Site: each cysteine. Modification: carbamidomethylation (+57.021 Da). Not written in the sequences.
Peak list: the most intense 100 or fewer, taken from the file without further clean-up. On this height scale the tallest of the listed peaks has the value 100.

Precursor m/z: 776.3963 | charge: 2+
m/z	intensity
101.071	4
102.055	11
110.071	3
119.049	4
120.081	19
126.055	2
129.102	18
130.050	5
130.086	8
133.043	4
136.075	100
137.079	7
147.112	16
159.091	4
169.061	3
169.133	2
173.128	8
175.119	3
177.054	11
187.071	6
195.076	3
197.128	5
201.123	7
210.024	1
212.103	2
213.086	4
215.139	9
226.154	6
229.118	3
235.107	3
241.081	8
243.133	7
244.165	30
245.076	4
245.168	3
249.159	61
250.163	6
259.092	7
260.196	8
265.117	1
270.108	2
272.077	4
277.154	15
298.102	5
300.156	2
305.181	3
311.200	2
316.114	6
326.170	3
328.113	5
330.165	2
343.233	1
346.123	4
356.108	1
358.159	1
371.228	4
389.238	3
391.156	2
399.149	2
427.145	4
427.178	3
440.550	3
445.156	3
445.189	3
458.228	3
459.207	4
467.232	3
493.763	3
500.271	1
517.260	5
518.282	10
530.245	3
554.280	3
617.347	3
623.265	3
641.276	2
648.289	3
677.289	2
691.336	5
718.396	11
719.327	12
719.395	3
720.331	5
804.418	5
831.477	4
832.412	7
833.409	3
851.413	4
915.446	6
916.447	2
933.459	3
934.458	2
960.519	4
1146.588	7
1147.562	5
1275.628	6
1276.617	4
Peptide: VEEAYKNVTEELK
P(correct): 0.95
Lower-ranked matches: none
Modifications: none | Molecular formula: C68H110N16O25 | Calculated monoisotopic mass: 1550.7828 Da | Error: -3.1 ppm | Explained intensity: 37% | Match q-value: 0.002
Fragment ions: 136.08 -> immonium Y, 129.10 -> y1-H2O+, 147.11 -> y1+, 718.40 -> y6+, 102.06 -> immonium E, 518.28 -> y4+, 260.20 -> y2+, 130.09 -> y1-NH3+, 201.12 -> a2+, 137.08 -> immonium Y M+1, 915.45 -> b8-H2O+, 371.23 -> y3-H2O+, 459.21 -> internal VTEE, 933.46 -> b8+, 229.12 -> b2+, 389.24 -> y3+, 719.40 -> y6+ M+1, 467.23 -> b8++, 458.23 -> b8-H2O++, 916.45 -> b8-H2O+ M+1, 330.17 -> a3+, 934.46 -> b8+ M+1, 358.16 -> b3+, 500.27 -> y4-H2O+

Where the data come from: The biological source of the sample is Rattus norvegicus. Recorded for this sample: method: nanoLC-MS/MS, data-dependent acquisition, label-free. Proteins were digested with trypsin.